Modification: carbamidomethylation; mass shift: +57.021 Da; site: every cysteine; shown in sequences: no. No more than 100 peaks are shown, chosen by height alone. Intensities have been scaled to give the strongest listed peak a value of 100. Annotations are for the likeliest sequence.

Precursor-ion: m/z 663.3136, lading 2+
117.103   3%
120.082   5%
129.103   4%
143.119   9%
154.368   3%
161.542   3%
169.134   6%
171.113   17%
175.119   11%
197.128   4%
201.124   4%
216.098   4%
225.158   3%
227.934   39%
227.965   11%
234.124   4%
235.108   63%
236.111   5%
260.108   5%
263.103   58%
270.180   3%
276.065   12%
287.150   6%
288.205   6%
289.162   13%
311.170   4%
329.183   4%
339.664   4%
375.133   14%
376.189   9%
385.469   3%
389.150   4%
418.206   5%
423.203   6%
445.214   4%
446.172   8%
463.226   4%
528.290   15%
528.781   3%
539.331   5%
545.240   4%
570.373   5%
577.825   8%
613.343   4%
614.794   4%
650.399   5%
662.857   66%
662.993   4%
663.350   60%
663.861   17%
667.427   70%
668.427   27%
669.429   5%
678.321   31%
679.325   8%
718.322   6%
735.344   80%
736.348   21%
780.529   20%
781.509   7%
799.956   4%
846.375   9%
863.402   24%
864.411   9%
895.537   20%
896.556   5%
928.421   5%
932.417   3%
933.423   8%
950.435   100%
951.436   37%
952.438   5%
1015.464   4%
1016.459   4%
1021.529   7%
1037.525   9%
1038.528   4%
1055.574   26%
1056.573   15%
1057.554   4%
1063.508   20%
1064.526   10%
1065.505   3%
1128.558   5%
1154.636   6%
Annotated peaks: {"120.082": "immonium F", "175.119": "y1", "201.124": "internal IS", "216.098": "internal SQ", "235.108": "a2", "236.111": "a2 iso1", "263.103": "b2", "289.162": "y2", "311.170": "internal ISQ-H2O", "329.183": "internal ISQ", "339.664": "y5²⁺", "376.189": "b3", "418.206": "y3", "423.203": "y7-H2O²⁺", "445.214": "b4-H2O", "678.321": "y5", "679.325": "y5 iso1", "718.322": "y6-NH3", "735.344": "y6", "736.348": "y6 iso1", "846.375": "y7-NH3", "863.402": "y7", "864.411": "y7 iso1", "932.417": "y8-H2O", "950.435": "y8", "951.436": "y8 iso1", "952.438": "y8 iso2"}
Peptide: N[+0.9840]FISQGPYENR [confident, 98%]
Mods: deamidation on N1 | Elemental formula: C58H84N16O20 | Precursor neutral mass: 1324.613 Da

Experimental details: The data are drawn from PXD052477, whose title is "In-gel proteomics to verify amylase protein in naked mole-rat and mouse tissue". The study covers Mus musculus and Heterocephalus glaber. Sample conditions: extract: in-gel tryptic digest. Digestion enzyme: trypsin. Instrument: Orbitrap Exploris 480; fragmentation: HCD.